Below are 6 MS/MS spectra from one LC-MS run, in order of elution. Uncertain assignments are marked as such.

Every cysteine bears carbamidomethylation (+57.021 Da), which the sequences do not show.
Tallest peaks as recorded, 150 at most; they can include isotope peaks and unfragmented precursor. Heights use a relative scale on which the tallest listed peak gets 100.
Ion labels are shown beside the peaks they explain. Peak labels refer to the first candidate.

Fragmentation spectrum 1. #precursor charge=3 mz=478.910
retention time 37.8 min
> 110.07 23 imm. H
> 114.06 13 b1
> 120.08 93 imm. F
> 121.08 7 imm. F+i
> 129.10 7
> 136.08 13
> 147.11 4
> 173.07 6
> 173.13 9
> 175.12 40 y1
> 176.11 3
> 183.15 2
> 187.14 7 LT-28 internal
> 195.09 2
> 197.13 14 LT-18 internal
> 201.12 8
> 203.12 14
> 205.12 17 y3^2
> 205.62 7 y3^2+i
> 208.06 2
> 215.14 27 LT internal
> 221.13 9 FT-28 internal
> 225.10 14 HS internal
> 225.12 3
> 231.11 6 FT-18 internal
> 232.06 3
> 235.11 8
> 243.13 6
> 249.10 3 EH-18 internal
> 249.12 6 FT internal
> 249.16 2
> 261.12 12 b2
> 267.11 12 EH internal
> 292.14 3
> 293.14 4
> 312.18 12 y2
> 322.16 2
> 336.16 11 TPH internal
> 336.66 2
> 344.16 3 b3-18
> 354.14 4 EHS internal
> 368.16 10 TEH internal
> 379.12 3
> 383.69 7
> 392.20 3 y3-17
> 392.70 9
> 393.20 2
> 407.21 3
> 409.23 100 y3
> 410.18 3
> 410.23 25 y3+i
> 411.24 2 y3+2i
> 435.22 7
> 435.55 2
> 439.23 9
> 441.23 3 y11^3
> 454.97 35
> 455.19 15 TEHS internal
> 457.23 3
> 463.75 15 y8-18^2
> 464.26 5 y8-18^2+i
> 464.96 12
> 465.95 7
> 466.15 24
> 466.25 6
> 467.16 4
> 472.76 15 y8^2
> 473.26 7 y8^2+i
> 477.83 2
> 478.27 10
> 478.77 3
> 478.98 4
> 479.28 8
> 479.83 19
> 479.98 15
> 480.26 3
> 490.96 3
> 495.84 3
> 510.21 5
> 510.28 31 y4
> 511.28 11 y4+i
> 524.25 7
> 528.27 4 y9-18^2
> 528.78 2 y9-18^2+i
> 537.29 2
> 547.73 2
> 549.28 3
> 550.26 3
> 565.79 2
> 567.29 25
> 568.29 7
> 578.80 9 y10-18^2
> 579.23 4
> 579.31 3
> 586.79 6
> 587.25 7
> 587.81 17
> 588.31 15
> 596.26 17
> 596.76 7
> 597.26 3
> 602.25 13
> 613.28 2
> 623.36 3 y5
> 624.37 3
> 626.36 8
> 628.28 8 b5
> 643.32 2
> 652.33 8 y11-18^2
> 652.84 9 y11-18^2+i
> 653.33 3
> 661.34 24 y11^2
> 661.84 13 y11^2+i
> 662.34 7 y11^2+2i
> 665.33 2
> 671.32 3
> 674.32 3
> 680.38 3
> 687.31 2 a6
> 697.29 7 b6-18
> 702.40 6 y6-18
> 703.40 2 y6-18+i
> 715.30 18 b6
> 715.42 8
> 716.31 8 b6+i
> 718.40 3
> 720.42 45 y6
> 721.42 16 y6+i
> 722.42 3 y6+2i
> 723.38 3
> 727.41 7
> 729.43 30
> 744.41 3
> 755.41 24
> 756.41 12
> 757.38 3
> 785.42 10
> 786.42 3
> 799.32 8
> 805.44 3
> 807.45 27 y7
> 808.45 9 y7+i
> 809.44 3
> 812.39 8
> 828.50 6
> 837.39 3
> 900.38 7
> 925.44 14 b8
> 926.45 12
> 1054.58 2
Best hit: [Acetyl]-AFTEHSPLTPHR 99%
Matched intensity: 56% | Precursor neutral mass: 1433.708 Da | Order not shown by the fragments: T3-E4

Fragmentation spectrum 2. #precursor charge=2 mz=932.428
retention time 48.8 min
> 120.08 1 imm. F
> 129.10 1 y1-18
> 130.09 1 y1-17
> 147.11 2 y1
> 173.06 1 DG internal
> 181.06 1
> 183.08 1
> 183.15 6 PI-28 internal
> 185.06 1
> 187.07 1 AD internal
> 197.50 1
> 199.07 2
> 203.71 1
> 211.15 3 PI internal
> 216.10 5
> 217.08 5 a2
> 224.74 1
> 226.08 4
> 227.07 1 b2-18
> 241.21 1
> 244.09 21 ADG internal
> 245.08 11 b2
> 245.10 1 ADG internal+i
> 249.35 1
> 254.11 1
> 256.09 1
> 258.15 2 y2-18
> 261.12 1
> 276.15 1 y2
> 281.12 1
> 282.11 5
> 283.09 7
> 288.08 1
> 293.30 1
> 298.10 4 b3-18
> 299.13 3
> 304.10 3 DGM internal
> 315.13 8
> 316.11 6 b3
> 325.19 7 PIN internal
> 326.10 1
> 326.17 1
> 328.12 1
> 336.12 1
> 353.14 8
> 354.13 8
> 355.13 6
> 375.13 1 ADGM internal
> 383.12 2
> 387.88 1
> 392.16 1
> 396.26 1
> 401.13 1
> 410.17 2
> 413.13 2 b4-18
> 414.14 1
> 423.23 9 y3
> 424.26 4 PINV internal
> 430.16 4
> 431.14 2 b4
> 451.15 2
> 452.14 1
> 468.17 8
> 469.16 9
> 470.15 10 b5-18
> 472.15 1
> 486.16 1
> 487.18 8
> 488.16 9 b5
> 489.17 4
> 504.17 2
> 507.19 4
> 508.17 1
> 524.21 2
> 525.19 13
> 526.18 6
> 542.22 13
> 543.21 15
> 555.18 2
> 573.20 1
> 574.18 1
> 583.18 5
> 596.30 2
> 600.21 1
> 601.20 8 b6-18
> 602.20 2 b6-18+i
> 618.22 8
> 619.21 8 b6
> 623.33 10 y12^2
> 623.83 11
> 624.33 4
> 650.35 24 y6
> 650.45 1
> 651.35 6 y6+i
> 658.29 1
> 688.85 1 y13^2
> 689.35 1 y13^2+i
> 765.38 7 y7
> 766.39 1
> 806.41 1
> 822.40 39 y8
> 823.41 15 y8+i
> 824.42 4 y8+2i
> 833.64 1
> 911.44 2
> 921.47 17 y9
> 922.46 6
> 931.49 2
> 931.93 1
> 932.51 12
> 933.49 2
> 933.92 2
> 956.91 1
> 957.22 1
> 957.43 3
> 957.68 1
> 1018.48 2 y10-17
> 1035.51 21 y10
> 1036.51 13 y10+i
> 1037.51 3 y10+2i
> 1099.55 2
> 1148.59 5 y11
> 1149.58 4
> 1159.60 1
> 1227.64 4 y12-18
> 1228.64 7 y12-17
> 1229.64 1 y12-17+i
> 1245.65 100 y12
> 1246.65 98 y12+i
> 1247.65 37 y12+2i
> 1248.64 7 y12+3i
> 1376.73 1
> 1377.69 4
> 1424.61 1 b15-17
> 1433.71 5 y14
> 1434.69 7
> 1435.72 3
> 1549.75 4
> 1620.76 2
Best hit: N[Deamidated]EADGMPINVGDGGLFEK 70%; NEADGMPINVGDGGLFEK at M+1 30%
A deamidated peptide is hard to tell from a heavier isotope of the unmodified one.
Precursor neutral mass: 1862.841 Da

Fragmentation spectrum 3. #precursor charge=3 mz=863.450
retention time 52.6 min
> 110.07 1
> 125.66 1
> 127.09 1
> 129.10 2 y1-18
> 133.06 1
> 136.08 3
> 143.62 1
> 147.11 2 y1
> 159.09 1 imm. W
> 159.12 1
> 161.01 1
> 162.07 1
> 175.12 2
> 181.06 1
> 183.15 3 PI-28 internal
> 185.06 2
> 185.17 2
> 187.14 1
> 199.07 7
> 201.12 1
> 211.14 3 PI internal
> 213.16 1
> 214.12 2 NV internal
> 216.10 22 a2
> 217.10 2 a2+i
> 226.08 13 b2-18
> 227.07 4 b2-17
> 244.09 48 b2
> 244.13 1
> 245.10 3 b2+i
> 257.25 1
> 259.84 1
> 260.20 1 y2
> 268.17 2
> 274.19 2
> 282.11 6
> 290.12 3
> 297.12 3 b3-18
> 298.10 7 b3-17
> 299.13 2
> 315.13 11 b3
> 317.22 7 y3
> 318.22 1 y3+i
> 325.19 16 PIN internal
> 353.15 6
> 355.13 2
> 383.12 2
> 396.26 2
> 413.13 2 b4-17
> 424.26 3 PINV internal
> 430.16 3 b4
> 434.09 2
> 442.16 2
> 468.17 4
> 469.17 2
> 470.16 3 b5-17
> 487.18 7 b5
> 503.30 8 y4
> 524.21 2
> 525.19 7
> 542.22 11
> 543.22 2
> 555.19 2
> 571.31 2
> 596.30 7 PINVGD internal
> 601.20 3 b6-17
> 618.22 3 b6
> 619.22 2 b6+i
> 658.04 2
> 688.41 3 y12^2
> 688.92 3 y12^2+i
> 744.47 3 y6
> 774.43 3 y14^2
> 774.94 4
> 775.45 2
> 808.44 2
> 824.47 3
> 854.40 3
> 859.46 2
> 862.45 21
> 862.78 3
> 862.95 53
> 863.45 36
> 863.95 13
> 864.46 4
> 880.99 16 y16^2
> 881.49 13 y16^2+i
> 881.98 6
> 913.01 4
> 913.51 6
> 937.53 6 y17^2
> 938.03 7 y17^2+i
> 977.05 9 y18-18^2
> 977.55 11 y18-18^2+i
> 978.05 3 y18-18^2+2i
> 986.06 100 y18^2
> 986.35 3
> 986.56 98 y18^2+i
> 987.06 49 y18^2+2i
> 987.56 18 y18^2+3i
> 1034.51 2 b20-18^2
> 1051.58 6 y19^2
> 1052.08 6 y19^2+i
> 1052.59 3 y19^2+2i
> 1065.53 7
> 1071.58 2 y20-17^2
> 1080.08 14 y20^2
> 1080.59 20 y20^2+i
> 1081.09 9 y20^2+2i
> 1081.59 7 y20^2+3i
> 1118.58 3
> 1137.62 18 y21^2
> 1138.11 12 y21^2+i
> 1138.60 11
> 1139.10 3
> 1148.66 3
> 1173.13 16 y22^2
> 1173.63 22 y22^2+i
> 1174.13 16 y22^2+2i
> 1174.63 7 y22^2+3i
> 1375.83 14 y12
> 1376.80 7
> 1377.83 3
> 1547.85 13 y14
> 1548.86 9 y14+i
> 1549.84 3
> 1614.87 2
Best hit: NEADGMPINVGDGGLFEKKLWGLK 99%
Matched intensity: 71% | Precursor neutral mass: 2587.328 Da | Order not shown by the fragments: N1-E2, N9-V10, G11-D12, G13-K18, K19-L20

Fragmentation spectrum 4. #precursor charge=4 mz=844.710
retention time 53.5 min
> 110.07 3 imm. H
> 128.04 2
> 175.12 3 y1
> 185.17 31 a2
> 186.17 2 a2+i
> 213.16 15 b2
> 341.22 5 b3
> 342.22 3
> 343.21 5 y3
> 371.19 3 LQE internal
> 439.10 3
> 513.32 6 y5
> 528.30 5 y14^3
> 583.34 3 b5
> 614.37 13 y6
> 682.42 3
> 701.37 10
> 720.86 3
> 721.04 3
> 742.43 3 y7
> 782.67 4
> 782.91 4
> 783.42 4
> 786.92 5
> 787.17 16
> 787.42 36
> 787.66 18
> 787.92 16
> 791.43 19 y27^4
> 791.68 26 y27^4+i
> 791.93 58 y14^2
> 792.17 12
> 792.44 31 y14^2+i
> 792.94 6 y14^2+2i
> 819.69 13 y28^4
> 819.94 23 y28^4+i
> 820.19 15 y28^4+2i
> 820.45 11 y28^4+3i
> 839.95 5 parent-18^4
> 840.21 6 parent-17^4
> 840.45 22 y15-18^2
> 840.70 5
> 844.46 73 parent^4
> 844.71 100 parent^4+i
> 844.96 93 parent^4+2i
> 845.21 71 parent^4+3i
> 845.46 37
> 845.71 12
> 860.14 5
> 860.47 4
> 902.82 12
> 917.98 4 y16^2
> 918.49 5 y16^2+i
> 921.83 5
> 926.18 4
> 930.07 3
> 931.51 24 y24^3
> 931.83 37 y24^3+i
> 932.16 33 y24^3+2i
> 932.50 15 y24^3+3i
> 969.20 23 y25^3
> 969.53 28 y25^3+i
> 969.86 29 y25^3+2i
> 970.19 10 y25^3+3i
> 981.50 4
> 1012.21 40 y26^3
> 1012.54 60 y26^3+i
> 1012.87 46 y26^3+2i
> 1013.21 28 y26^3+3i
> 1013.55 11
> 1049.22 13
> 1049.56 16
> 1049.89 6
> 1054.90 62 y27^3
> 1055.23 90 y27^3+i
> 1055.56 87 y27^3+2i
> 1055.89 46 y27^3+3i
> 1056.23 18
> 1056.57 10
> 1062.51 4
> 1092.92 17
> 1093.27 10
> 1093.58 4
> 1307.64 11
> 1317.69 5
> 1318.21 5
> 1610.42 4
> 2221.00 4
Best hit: VLQELSQWTVRSIHDLRFISSHQTGIPAR at M+1 90%
Matched intensity: 78% | Precursor neutral mass: 3374.811 Da (M+1 peak) | Order not shown by the fragments: S6-I13, H14-D15, L16-H22, G25-I26, P27-A28

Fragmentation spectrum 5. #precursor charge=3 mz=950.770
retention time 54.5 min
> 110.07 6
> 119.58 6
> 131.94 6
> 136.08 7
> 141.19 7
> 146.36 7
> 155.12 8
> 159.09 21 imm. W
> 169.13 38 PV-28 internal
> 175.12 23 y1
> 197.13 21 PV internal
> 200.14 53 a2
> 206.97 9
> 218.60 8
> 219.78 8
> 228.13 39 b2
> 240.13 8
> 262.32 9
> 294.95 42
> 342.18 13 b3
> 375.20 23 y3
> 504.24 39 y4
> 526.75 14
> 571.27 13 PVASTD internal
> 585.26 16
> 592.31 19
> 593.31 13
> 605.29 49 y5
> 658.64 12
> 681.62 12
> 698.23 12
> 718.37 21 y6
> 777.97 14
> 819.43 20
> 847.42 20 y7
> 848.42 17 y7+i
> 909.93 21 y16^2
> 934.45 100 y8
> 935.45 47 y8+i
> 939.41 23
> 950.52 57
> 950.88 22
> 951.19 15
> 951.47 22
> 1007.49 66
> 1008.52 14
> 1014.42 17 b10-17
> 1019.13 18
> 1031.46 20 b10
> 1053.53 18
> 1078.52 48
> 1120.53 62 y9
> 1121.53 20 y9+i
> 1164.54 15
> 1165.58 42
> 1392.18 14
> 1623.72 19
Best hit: NINLDSADGMPVASTDQWSELTEAER at M+1 90%
Matched intensity: 51% | Precursor neutral mass: 2849.288 Da (M+1 peak) | Order not shown by the fragments: N1-I2, L4-M10, P11-Q17, A24-E25

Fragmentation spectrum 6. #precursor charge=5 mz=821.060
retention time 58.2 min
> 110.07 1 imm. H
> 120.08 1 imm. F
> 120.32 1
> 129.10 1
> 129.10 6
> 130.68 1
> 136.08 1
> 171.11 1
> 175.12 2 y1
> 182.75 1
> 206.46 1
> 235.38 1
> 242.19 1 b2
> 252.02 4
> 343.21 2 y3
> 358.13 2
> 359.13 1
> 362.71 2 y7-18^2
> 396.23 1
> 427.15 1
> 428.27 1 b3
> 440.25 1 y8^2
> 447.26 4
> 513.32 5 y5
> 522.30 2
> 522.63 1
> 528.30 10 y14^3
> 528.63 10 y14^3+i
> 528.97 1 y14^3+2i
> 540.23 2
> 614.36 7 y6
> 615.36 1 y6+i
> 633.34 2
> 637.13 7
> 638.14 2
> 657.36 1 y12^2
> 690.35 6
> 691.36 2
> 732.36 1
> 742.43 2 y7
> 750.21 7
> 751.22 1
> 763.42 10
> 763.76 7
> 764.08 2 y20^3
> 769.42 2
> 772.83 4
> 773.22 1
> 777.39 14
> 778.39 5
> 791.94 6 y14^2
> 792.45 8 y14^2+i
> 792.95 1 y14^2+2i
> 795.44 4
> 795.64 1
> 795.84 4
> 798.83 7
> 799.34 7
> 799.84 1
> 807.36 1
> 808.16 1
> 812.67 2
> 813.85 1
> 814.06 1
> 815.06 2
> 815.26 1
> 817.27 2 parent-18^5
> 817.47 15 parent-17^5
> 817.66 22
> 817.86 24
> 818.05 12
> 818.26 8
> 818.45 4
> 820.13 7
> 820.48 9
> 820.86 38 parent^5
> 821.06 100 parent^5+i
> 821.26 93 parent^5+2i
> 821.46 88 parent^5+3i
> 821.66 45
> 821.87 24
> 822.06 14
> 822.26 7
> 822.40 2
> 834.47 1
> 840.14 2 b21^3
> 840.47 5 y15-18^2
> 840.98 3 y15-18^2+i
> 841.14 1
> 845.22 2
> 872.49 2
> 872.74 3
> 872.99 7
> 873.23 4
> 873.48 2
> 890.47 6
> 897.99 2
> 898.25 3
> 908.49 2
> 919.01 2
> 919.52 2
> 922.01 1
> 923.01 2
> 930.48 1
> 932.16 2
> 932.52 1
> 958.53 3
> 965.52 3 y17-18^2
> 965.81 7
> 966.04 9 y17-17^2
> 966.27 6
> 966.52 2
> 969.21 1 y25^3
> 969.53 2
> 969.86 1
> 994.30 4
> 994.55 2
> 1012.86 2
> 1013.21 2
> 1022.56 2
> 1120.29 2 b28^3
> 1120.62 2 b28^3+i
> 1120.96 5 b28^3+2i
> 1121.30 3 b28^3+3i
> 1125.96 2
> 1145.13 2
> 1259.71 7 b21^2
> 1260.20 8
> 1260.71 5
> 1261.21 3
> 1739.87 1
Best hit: KLWGLKVLQELSQWTVRSIHDLRFISSHQTGIPAR at M+1 85%; other 15%
Matched intensity: 52% | Precursor neutral mass: 4100.264 Da (M+1 peak) | Order not shown by the fragments: K1-L2, G4-E10, L11-T15, V16-D21, L22-R23, F24-S27, G31-I32, P33-A34

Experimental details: The material is from Homo sapiens. Proteolysis was carried out with trypsin. Precursor fragmentation: HCD.